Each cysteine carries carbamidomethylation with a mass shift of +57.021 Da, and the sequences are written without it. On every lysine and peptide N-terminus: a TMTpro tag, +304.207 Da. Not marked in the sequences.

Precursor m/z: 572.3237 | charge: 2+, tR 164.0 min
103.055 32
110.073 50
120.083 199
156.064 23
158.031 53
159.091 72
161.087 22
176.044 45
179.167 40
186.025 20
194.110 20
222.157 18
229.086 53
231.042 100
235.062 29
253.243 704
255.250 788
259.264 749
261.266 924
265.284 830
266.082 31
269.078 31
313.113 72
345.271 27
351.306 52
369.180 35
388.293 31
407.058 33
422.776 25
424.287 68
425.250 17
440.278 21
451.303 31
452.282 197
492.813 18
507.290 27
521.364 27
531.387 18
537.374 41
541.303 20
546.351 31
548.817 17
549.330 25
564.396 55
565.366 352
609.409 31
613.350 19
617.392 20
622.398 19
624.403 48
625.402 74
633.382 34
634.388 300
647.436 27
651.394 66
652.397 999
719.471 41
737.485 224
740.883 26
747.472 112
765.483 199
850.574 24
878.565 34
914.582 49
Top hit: FISLICS (0.80) or FLSILCS (0.05)
I/L variants: identical fragment masses.
Precursor neutral mass: 1142.633 Da
Annotation for the first candidate: 120.083 (F immonium) | 266.082 (y2) | 424.287 (a1) | 452.282 (b1) | 537.374 (a2) | 565.366 (b2) | 624.403 (a3) | 634.388 (b3-H2O) | 652.397 (b3) | 737.485 (a4) | 747.472 (b4-H2O) | 765.483 (b4) | 850.574 (a5) | 878.565 (b5)

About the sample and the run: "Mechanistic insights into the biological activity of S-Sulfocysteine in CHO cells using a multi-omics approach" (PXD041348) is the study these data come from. Derived from Cricetulus griseus. Conditions of this sample: run type: fraction series; strain: CHO-K1 GS; material: cells; extract: tryptic peptides, high pH reversed-phase fraction; fraction: fraction 4. The peptides result from digestion with trypsin. Spectra from timsTOF Pro.